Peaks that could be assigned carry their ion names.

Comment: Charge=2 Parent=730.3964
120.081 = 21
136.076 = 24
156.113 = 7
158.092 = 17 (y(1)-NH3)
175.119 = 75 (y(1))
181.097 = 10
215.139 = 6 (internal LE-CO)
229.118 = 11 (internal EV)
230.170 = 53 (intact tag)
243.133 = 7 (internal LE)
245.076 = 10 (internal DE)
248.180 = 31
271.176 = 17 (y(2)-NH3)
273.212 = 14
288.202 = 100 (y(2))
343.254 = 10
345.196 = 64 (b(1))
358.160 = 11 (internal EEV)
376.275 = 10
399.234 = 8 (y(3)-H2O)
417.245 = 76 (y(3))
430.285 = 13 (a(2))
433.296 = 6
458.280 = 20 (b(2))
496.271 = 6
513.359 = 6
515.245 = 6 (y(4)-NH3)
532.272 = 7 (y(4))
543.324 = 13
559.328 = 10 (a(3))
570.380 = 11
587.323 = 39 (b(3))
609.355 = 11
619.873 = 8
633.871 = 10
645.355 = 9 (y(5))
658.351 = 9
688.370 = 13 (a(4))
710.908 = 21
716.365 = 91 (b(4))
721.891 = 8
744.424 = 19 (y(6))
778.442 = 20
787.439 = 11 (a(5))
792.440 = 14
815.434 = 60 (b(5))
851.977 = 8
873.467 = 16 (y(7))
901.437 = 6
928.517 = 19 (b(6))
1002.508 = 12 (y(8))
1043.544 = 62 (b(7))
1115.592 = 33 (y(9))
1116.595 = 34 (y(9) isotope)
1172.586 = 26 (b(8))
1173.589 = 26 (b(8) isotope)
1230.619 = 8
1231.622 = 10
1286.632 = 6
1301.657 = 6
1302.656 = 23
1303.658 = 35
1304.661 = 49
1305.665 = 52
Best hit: (+229.16)-DLEEVLDEIR - very strong
Calculated monoisotopic mass: 1458.7769 Da
Matched intensity: 67%
Bond coverage: 9 of 9
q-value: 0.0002

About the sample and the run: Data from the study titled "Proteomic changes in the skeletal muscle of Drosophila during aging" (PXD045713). The sample material stems from Drosophila melanogaster. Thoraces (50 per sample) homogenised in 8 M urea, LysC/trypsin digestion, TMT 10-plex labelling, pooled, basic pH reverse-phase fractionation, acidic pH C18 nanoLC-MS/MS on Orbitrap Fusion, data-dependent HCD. Sample details: run type: fraction series; strain: w1118; material: thorax (skeletal muscle), male; mixed conditions: age 1 week and 8 weeks; fraction: 1. Digested with trypsin. The measurements used Orbitrap Fusion as the mass spectrometer and HCD for fragmentation.